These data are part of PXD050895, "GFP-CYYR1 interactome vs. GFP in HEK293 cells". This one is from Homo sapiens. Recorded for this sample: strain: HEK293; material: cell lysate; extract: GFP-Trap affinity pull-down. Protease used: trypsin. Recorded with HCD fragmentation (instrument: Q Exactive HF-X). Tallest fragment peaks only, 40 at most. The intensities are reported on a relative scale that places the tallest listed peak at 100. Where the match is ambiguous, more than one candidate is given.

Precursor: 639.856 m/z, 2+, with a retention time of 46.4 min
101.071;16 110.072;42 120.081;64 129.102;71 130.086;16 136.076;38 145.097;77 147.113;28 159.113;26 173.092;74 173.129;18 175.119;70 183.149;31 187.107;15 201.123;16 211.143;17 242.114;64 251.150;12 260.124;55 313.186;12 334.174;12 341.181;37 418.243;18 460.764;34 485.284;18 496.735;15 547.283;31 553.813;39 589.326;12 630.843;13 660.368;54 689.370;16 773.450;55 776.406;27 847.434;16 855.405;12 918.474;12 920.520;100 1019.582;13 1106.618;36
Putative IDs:
- TASVFLLEKDR - 99%
Mods: none | Calculated monoisotopic mass: 1277.6980 Da | Intensity explained: 67% | Bond coverage: 9 of 10 | Observed mass: 1277.697 Da | Residues whose order the peaks leave open: K9-D10
Matched peaks:
120.081  imm. F
145.097  a2
159.113  int. SV-CO
173.092  b2
175.119  y1
187.107  int. SV
242.114  b3-H2O
260.124  b3
334.174  int. SVF
341.181  b4-H2O
418.243  y3
460.764  y7++
547.283  y4
553.813  y9++
589.326  y10++
660.368  y5
773.450  y6
920.520  y7
1019.582  y8
1106.618  y9